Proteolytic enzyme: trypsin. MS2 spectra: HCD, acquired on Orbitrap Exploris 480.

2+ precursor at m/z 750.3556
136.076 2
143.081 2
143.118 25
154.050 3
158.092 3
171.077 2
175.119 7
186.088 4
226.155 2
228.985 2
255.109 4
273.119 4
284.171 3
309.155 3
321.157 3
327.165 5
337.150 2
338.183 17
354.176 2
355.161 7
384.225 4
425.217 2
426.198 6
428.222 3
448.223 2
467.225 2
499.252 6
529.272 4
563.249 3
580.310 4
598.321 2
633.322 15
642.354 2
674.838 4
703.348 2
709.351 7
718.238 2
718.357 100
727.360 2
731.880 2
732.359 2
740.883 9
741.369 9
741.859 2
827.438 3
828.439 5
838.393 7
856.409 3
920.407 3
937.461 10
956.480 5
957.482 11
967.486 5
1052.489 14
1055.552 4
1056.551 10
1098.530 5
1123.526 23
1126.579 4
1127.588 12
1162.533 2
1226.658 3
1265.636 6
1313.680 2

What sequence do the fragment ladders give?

Neutral mass 1498.697 Da (precursor m/z 750.3556, 2+).

y series (read from the C-terminus; start 19.018, water plus a proton):
y1 175.119: +156.101 = R
y2 338.183: +163.064 = Y
y3 467.225: +129.042 = E
y4 580.310: +113.085 = L/I
y5 709.351: +129.041 = E
y6 838.393: +129.042 = E
y7 937.461: +99.068 = V
y8 1052.489: +115.028 = D
y9 1123.526: +71.037 = A
y10 1265.636: +142.110 = K(+14.02)
Delta mass, final y ion to intact peptide (MH+): 234.07 = possibly M(+15.99) + S (order not shown)

b ladder as read from the N-terminus, with a proton (1.007) as the base:
b(n) 448.223: +447.216 = an open gap
b(n) 563.249: +115.026 = D
b(n) 920.407: +357.158 = an open gap
b(n) 1162.533: +242.126 = possibly E + L/I, or K + N (order not shown)
Last b -> MH+ - H2O (whole peptide): 319.16 = possibly R + Y (order not shown)

What the steps support is {234.07}K[Methyl]ADVEELEYR; they leave the rest open. L stands for leucine or isoleucine, which have the same mass.

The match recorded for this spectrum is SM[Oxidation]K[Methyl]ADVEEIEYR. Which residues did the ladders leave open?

234.07 Da is SM[Oxidation], whose residues add up to 234.067.
The peptide's calculated mass is 1498.697 Da.

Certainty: fairly confident
Peaks accounted for:
y1	175.119
y2	338.183
y3	467.225
y4	580.310
y5	709.351
y6	838.393
y7	937.461
y8	1052.489
y9	1123.526
y10	1265.636
y10(2+)	633.322
b4	448.223
b5	563.249
b8	920.407
b10	1162.533
y1-NH3	158.092
y2-NH3	321.157
b2-CH4SO	171.077
b4-CH4SO	384.225
b5-CH4SO	499.252
b6-CH4SO	598.321
b7-CH4SO	727.360
b8-CH4SO	856.409
b10-CH4SO	1098.530
parent-CH4SO(2+)	718.357
Y immonium	136.076